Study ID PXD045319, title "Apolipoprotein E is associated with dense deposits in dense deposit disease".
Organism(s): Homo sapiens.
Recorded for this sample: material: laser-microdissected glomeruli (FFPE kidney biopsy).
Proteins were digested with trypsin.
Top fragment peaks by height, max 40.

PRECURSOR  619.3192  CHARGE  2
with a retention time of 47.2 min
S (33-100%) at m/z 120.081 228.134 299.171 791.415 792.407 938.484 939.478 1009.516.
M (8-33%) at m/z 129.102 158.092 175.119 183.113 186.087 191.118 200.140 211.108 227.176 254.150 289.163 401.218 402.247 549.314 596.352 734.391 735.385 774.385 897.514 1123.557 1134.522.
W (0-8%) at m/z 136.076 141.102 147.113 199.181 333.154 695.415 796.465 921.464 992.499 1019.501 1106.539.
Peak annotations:
  175.119 y(1)
  289.163 y(2)
  402.247 y(3)
  549.314 y(4)
  734.391 y(6)
  791.415 y(7)
  938.484 y(8)
  1009.516 y(9)
  1123.557 y(10)
  228.134 b(2)
  299.171 b(3)
  158.092 y(1)-NH3
  774.385 y(7)-NH3
  921.464 y(8)-NH3
  992.499 y(9)-NH3
  1106.539 y(10)-NH3
  211.108 b(2)-NH3
  200.140 a(2)
  186.087 internal NA
  333.154 internal NAF
  120.081 immonium F
Peptide: LNAFGNAFLNR picked at isotope +1
ID confidence: 0.85
Other possibilities: anything else (0.15)
Modifications: none; Formula: C56H85N17O15; Intensity explained: 62%; Precursor neutral mass: 1236.624 Da (M+1 peak)